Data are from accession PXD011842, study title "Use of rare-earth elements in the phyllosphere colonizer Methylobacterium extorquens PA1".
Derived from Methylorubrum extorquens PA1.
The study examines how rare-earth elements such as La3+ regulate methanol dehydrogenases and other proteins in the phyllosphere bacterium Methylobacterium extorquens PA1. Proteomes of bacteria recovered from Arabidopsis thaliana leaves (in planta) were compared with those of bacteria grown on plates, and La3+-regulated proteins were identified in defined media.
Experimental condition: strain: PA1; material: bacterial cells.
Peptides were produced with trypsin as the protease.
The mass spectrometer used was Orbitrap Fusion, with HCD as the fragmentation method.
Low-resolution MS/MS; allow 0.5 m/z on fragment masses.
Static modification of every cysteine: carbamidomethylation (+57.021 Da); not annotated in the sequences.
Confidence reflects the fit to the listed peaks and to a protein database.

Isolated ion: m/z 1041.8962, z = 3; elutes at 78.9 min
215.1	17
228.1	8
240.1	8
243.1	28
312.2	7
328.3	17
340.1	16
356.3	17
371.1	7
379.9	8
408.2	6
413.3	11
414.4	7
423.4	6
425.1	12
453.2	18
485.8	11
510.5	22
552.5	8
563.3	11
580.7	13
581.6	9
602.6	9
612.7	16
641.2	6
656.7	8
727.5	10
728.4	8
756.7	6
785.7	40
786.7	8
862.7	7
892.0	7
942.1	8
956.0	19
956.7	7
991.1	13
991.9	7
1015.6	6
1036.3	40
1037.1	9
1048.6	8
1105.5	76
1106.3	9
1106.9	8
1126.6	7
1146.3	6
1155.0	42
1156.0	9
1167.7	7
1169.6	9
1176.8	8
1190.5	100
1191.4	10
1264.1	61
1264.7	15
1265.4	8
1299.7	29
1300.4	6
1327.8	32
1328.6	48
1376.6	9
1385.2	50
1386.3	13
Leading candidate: GGGALNGAFAVNNAGAVIGTTSPGVIVVSGPSRR
Confidence: 99%
Other candidates: none
Modifications: none; Molecular formula: C134H223N43O43; Calculated monoisotopic mass: 3122.6585 Da; Precursor mass error: +2.6 ppm; Matched intensity: 61%; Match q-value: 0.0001; Protein: Porin (BK022_18035, A0A1S1P3A5); Organism: Methylorubrum extorquens; Precursor neutral mass: 3122.667 Da
Annotated peaks: 379.9 (y(7)++); 485.8 (y(9)++ +IV); 785.7 (y(16)++); 956.0 (y(20)++); 991.1 (y(21)++ +A); 1048.6 (y(22)++ +N); 1105.5 (y(23)++ +N); 1155.0 (y(24)++ +V); 1190.5 (y(25)++ +A); 1264.1 (y(26)++ +F); 1299.7 (y(27)++ +A); 1327.8 (y(28)++ +G); 1385.2 (y(29)++ +N); 243.1 (b(4)+); 356.3 (b(5)+ +L); 641.2 (y(6)-H2O+); 453.2 (b(6)-NH3+); 727.5 (b(9)-H2O+); 942.1 (b(22)-H2O++); 215.1 (a(4)+); 328.3 (a(5)+); 1036.3 (p-H2O+++)